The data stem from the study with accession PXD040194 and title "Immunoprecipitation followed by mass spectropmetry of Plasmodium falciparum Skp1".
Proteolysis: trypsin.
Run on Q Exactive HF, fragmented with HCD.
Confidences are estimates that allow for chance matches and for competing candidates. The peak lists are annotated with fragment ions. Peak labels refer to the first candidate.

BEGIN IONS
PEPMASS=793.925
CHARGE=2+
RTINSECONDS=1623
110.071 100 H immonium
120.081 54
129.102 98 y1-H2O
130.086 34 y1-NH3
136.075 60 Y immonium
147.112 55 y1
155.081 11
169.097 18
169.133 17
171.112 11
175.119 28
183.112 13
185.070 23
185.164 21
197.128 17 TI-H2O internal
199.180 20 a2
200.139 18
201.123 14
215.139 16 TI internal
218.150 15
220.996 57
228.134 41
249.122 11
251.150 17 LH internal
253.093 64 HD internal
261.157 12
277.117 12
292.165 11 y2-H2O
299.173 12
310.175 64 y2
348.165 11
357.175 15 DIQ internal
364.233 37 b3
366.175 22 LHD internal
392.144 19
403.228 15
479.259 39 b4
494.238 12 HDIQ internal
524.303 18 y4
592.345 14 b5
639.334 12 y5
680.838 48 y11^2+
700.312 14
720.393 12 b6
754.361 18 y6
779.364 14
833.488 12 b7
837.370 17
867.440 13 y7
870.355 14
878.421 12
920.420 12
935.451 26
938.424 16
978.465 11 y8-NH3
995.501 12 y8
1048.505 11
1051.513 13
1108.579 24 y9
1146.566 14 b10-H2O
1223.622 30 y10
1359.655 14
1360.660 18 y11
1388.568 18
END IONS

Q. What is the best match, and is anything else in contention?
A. ILHDIQLDDTIYK
Confidence: 99%
Other contenders: none found

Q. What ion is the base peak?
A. The ion H immonium accounts for m/z 110.071: the immonium ion of histidine.

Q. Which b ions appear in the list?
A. b3, b4, b5, b6 and b7.

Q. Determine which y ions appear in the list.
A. y1, y2, y4, y5, y6, y7, y8, y9, y10 and y11.

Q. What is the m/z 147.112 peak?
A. m/z 147.112 is labelled y1, which refers to the last residue (K), charge 1+.